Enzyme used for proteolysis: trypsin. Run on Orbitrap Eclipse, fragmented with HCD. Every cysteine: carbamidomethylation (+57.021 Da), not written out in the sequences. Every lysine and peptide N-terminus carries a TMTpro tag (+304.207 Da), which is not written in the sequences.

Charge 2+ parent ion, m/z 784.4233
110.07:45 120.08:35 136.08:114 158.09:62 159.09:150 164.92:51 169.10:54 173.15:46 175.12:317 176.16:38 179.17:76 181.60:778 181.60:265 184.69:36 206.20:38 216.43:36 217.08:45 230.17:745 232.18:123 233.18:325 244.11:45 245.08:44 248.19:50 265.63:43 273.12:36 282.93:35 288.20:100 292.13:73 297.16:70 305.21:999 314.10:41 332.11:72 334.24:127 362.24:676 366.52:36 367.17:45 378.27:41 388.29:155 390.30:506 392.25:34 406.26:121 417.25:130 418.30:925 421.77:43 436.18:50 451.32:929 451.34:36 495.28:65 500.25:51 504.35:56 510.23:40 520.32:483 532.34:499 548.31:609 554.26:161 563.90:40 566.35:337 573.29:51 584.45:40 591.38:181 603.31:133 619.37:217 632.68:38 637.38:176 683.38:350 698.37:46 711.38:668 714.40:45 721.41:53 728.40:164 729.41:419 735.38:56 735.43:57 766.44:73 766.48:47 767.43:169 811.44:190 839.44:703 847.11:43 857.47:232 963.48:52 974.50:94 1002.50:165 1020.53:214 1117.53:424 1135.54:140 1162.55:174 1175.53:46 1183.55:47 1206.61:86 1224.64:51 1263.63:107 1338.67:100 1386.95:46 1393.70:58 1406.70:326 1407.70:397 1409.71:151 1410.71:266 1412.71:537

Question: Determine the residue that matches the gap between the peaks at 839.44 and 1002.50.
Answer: The step is 163.06; tyrosine (Y) has residue mass 163.06 and matches it.

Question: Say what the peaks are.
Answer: y1 +K (451.32), y2 +D (566.35), y3 +Y (729.41), y4 +Q (857.47), y5 +Y (1020.53), y6 +W (1206.61), b1 +G (362.24), b2 +W (548.31), b3 +Y (711.38), b4 +Q (839.44), b5 +Y (1002.50), b6 +D (1117.53), a1 (334.24), a2 (520.32), a3 (683.38), a4 (811.44), a5 (974.50), immonium Y (136.08), immonium W (159.09), intact tag (305.21)

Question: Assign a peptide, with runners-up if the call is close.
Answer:
  GWYQYDK, confident

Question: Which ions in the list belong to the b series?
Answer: b1, b2, b3, b4, b5 and b6.

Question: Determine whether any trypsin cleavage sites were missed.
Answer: No site was missed.